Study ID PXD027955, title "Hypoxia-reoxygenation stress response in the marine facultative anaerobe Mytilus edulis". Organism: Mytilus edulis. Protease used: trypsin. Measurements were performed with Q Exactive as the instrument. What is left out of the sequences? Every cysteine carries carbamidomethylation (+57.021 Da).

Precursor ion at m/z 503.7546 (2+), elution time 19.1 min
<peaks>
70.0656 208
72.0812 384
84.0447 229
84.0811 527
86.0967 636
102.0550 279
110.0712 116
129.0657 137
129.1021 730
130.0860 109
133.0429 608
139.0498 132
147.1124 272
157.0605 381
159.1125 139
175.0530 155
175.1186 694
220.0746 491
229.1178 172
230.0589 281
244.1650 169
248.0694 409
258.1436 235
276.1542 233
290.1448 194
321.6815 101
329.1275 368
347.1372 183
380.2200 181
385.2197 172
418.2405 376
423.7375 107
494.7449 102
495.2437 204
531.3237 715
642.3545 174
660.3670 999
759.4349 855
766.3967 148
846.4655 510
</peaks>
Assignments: y1 +R (175.1186), y2 +D (290.1448), y3 +K (418.2405), y4 +L (531.3237), y5 +E (660.3670), y6 +V (759.4349), y6++ (380.2200), y7 +S (846.4655), y7++ (423.7375), b2 +CS (248.0694), b3 +V (347.1372), y5-H2O (642.3545), y5-H2O++ (321.6815), b2-H2O (230.0589), b3-H2O (329.1275), a1 (133.0429), a2 (220.0746), parent-H2O++ (494.7449), parent-NH3++ (495.2437), int VE (229.1178), V immonium (72.0812), E-H2O immonium (84.0447), K-NH3 immonium (84.0811), L/I immonium (86.0967), E immonium (102.0550)
Candidate: CSVELKDR, near certain, 99%
Mods: only the fixed ones; Molecular formula: C40H71N13O15S; Precursor error: +3.3 ppm; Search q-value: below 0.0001; Source protein: 3-methyl-2-oxobutanoate dehydrogenase (2-methylpropanoyl-transferring) (MEDL_32571, A0A8S3SDW7); Observed mass: 1005.495 Da; Residues the ladder does not order: none